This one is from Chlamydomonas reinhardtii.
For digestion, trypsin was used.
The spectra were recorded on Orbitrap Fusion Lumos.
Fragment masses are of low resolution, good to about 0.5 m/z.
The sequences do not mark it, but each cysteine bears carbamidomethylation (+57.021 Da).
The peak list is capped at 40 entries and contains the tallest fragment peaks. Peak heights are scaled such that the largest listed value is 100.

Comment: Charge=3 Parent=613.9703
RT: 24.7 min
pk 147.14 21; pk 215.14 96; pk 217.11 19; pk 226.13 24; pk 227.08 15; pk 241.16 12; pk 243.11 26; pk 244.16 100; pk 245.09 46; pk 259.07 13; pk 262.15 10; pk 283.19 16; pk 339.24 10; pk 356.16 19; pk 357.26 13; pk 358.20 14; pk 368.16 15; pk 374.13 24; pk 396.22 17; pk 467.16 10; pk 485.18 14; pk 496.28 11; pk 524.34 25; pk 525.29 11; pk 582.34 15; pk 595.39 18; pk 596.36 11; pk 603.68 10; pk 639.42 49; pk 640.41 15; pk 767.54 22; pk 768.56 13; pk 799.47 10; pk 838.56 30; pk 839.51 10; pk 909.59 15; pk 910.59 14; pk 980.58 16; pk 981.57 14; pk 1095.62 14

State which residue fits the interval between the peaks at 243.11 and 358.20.
Delta = 115.09; match: aspartate (D) (residue mass 115.03).

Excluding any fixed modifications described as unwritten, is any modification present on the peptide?
The answer is no.

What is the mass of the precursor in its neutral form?
With 1.00728 as the proton mass, (m/z − 1.00728) × 3 = 1838.889 Da.

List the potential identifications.
LEDEEEDAAAKGPQLPK
Confidence: 0.99
Alternative assignments: none found

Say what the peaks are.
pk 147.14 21 y1; pk 215.14 96 a2; pk 217.11 19 unassigned; pk 226.13 24 y2-H2O or b2-NH3; pk 227.08 15 unassigned; pk 241.16 12 unassigned; pk 243.11 26 b2; pk 244.16 100 y2; pk 245.09 46 unassigned; pk 259.07 13 unassigned; pk 262.15 10 unassigned; pk 283.19 16 unassigned; pk 339.24 10 y3-H2O; pk 356.16 19 unassigned; pk 357.26 13 y3; pk 358.20 14 b3; pk 368.16 15 unassigned; pk 374.13 24 unassigned; pk 396.22 17 unassigned; pk 467.16 10 unassigned; pk 485.18 14 unassigned; pk 496.28 11 unassigned; pk 524.34 25 unassigned; pk 525.29 11 unassigned; pk 582.34 15 y5; pk 595.39 18 unassigned; pk 596.36 11 unassigned; pk 603.68 10 unassigned; pk 639.42 49 y6; pk 640.41 15 y6 M+1; pk 767.54 22 y7; pk 768.56 13 y7 M+1; pk 799.47 10 unassigned; pk 838.56 30 y8; pk 839.51 10 y8 M+1; pk 909.59 15 y9; pk 910.59 14 unassigned; pk 980.58 16 y10; pk 981.57 14 unassigned; pk 1095.62 14 y11

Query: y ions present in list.
y1, y2, y3, y5, y6, y7, y8, y9, y10 and y11.